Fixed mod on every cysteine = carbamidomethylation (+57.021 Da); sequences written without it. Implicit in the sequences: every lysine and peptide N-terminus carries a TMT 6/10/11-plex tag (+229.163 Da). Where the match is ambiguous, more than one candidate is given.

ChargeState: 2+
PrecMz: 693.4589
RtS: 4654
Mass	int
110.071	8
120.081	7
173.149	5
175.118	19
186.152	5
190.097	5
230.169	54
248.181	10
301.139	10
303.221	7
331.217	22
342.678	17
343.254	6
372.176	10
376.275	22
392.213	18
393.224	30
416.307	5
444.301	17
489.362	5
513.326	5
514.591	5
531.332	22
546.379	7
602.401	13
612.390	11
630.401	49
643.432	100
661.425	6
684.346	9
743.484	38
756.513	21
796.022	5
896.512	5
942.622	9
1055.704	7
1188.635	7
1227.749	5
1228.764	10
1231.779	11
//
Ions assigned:
* 376.28 = y1
* 489.36 = y2
* 546.38 = y3
* 643.43 = y4
* 756.51 = y5
* 942.62 = y7
* 1055.70 = y8
* 331.22 = b1
* 444.30 = b2
* 531.33 = b3
* 630.40 = b4
* 743.48 = b5
* 513.33 = b3-18
* 612.39 = b4-18
* 303.22 = a1
* 416.31 = a2
* 230.17 = intact tag
Leading candidate: TISVIPGLK
Est. probability: 0.99
Also possible: n/a
Molecular formula: C59[13C]8H118N12[15N]2O16
Share of listed intensity explained: 64%
Backbone bonds with an ion: 8 of 8
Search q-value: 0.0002
Observed mass: 1384.903 Da

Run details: Species listed for the study: Homo sapiens and Mus musculus. The peptides result from digestion with trypsin. Peptides were fragmented with HCD.